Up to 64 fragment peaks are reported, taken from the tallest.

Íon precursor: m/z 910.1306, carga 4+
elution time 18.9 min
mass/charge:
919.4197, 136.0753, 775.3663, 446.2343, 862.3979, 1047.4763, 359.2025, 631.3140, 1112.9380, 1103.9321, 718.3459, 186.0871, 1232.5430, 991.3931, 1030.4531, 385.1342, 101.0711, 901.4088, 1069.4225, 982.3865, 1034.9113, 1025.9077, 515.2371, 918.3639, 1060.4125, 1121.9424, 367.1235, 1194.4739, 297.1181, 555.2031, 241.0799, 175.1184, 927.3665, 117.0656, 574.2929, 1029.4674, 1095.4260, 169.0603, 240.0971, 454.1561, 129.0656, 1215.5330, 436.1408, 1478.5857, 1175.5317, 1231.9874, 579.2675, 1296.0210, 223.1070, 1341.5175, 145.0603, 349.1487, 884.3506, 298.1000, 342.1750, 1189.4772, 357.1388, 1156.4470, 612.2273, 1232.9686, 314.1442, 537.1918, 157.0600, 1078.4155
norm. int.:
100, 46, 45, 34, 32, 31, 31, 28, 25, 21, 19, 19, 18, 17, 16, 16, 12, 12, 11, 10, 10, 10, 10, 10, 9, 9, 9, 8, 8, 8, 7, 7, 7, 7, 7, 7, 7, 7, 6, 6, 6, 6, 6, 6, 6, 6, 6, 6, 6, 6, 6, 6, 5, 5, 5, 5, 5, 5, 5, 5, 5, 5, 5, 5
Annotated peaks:
175.1184 y1
359.2025 y3
446.2343 y4
574.2929 y5
631.3140 y6
718.3459 y7
775.3663 y8
862.3979 y9
919.4197 y10
1047.4763 y11
1175.5317 y12
241.0799 b2
298.1000 b3
385.1342 b4
1156.4470 b12
1341.5175 b14
1478.5857 b15
927.3665 b20^2
991.3931 b21^2
1034.9113 b22^2
1078.4155 b23^2
1121.9424 b24^2
1231.9874 b26^2
1296.0210 b27^2
342.1750 y3-NH3
901.4088 y10-H2O
1029.4674 y11-H2O
1030.4531 y11-NH3
515.2371 y11-H2O^2
579.2675 y12-H2O^2
1215.5330 y13-NH3
367.1235 b4-H2O
454.1561 b5-H2O
555.2031 b6-H2O
612.2273 b7-H2O
918.3639 b20-H2O^2
982.3865 b21-H2O^2
1025.9077 b22-H2O^2
1069.4225 b23-H2O^2
1112.9380 b24-H2O^2
1194.4739 b25-H2O^2
357.1388 a4
117.0656 internal GS-CO
145.0603 internal GS
186.0871 internal GQ
314.1442 internal GQQ
349.1487 internal YGQ
101.0711 imm(Q)
136.0753 imm(Y)
Peptide candidates:
1) [Gln->pyro-Glu]-QEGSSTGQSSSHGQHGSGSSQSSSYGQQGSGSGQSPSR (confidence 99%)
Mods: cyclisation to pyroglutamate on the N-terminus; Formula: C139H213N51O65; Precursor error: +0.1 ppm; Bonds covered: 22 of 37

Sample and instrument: The sample was prepared from Homo sapiens. Experimental condition: material: breast tumour tissue (FFPE) spiked with super-SILAC mix. Fragmentation was carried out by HCD.